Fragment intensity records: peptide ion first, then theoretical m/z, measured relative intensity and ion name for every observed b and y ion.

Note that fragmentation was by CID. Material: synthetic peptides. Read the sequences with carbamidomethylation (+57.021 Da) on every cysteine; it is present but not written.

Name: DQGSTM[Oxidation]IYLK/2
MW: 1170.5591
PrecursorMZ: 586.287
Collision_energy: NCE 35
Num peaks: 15
244.093 260 b_2
260.197 60 y_2
301.114 60 b_3
388.146 50 b_4
423.260 130 y_3
528.773 50 y_9 2+
536.344 450 y_4
636.229 20 b_6
683.380 60 y_5
749.313 70 b_7
784.427 170 y_6
871.459 120 y_7
912.377 60 b_8
928.481 999 y_8
1025.461 110 b_9

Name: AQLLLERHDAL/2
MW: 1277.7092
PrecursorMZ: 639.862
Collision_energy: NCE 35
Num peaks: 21
200.103 70 b_2
313.187 160 b_3
426.271 80 b_4
427.230 30 y_7 2+
455.225 60 y_4
481.283 60 b_8 2+
483.772 60 y_8 2+
538.796 440 b_9 2+
539.355 420 b_5
540.314 310 y_9 2+
574.315 999 b_10 2+
604.343 30 y_10 2+
611.326 180 y_5
668.398 30 b_6
740.369 190 y_6
824.499 80 b_7
853.453 270 y_7
961.558 80 b_8
966.537 180 y_8
1076.585 20 b_9
1079.621 130 y_9

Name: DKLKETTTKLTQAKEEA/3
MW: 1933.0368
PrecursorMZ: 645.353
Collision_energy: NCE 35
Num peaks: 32
219.098 33 y_2
244.129 133 b_2
357.213 166 b_3
358.203 33 b_6 2+
445.235 33 y_8 2+
459.251 67 b_8 2+
476.235 133 y_4
485.308 166 b_4
509.282 67 y_9 2+
523.298 300 b_9 2+
547.272 200 y_5
559.806 100 y_10 2+
579.840 400 b_10 2+
610.330 166 y_11 2+
614.351 166 b_5
630.364 400 b_11 2+
660.854 100 y_12 2+
675.331 133 y_6
694.393 200 b_12 2+
715.398 433 b_6
725.375 333 y_13 2+
729.912 333 b_13 2+
776.378 433 y_7
789.423 999 y_14 2+
793.959 233 b_14 2+
816.446 100 b_7
845.965 500 y_15 2+
858.481 233 b_15 2+
889.463 266 y_8
917.494 100 b_8
923.002 100 b_16 2+
1045.589 133 b_9